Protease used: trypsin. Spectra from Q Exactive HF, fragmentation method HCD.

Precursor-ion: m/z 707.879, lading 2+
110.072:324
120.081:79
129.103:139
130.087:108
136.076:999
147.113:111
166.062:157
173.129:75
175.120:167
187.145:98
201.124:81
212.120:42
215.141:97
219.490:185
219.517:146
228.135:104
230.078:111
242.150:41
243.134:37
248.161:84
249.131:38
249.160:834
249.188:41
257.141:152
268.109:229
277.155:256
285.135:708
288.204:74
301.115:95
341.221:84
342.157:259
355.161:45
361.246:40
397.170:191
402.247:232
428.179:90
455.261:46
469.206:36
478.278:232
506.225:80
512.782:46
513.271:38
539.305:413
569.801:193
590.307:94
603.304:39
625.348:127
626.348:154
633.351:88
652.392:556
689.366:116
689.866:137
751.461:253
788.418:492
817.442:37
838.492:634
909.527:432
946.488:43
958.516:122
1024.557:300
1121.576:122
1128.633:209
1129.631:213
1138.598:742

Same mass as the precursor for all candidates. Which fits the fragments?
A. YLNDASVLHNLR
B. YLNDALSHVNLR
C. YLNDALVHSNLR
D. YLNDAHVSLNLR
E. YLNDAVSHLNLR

Option A: YLNDASVLHNLR. Matching the b and y ions to the spectrum gives 16 for A, 13 for B, 13 for C, 13 for D and 14 for E.

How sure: confident
Fragment matches: 175.120 [y1] | 288.204 [y2] | 402.247 [y3] | 539.305 [y4] | 652.392 [y5] | 751.461 [y6] | 838.492 [y7] | 909.527 [y8] | 455.261 [y8(2+)] | 1024.557 [y9] | 512.782 [y9(2+)] | 1138.598 [y10] | 569.801 [y10(2+)] | 626.348 [y11(2+)] | 277.155 [b2] | 506.225 [b4] | 1121.576 [y10-NH3] | 249.160 [a2] | 228.135 [internal LN] | 230.078 [internal ND] | 301.115 [internal NDA] | 478.278 [internal LHNL] | 110.072 [imm(H)] | 136.076 [imm(Y)]